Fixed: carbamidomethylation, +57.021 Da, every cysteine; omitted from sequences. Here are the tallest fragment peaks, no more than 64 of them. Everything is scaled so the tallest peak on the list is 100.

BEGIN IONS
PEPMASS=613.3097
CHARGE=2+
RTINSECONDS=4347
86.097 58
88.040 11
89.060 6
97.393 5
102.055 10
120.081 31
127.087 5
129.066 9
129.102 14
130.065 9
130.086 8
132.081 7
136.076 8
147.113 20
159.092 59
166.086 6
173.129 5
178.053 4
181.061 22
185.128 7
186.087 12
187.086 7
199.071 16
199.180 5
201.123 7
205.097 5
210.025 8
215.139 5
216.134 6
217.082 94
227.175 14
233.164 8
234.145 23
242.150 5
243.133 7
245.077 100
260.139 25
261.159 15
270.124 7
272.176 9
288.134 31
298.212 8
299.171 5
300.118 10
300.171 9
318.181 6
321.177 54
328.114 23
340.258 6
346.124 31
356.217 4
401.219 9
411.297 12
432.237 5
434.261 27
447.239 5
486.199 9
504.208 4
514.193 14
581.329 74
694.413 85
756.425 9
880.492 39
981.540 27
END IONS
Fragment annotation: imm. L/I (86.097) | a(1) (88.040) | imm. E (102.055) | imm. F (120.081) | y(1)-H2O (129.102) | y(1)-NH3 (130.086) | y(1) (147.113) | imm. W (159.092) | internal-LS-CO (173.129) | internal-LS (201.123) | y(2)-H2O (216.134) | a(2) (217.082) | internal-IF-CO (233.164) | y(2) (234.145) | b(2) (245.077) | internal-TW-CO (260.139) | internal-IF (261.159) | internal-TW-H2O (270.124) | internal-WI-CO (272.176) | internal-TW (288.134) | internal-WI (300.171) | y(3) (321.177) | b(3)-H2O (328.114) | b(3) (346.124) | internal-TWI (401.219) | y(7)-NH3++ (432.237) | y(4) (434.261) | internal-WIF (447.239) | b(4)-H2O (514.193) | y(5) (581.329) | y(6) (694.413) | y(7) (880.492) | y(8) (981.540)
Peptide call: DETWIFLSSK
Assignment confidence: 99%
PTMs: none; Backbone bonds with an ion: 8 of 9; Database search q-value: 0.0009; Cleavage: one end was not made by the enzyme; Stretches of unproven order: D1-E2

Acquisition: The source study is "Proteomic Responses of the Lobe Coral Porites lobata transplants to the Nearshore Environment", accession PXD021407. Species of origin: Porites lobata. Sample details: material: coral fragment; extract: host S9 post-mitochondrial protein fraction, tryptic digest. Enzymatic digestion was performed using trypsin. Acquired on Q Exactive with HCD.